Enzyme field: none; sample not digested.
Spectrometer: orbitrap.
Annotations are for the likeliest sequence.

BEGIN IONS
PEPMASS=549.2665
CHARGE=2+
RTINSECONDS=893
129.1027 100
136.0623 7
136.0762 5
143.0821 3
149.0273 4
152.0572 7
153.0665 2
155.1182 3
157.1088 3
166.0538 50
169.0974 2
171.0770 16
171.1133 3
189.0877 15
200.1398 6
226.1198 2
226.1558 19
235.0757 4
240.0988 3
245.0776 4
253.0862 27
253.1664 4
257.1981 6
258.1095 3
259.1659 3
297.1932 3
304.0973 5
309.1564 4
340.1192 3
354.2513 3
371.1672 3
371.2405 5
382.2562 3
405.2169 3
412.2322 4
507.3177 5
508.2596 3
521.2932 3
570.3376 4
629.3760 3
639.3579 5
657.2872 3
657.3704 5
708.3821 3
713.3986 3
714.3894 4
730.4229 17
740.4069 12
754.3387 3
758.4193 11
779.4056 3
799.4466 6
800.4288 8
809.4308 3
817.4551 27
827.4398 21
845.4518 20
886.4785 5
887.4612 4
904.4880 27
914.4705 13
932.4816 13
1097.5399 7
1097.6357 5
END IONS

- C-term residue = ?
  Methionine (M).

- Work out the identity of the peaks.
  166.0538 -> y1, 253.0862 -> y2, 817.4551 -> a8, 904.4880 -> a9, 827.4398 -> b8-H2O, 845.4518 -> b8, 730.4229 -> a7, 189.0877 -> y2-CH4SO, 932.4816 -> b9, 914.4705 -> b9-H2O, 740.4069 -> b7-H2O, 758.4193 -> b7, 639.3579 -> b6-H2O, 657.3704 -> b6, 235.0757 -> y2-H2O, 570.3376 -> b5, 340.1192 -> y3, 629.3760 -> a6, 382.2562 -> b3

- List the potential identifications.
  RPKSTSTSSM(+15.99)
Confidence: 99%

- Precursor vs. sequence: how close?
  Computed m/z 549.2664, giving +0.2 ppm error.

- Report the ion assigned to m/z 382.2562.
  m/z 382.2562 = b3; the first 3 residues (RPK), charge 1+.

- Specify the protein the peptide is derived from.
  Microtubule-associated protein 4 (MAP4, P27816), residues 860 to 869.

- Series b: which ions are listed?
  b3, b5, b6, b7, b8 and b9.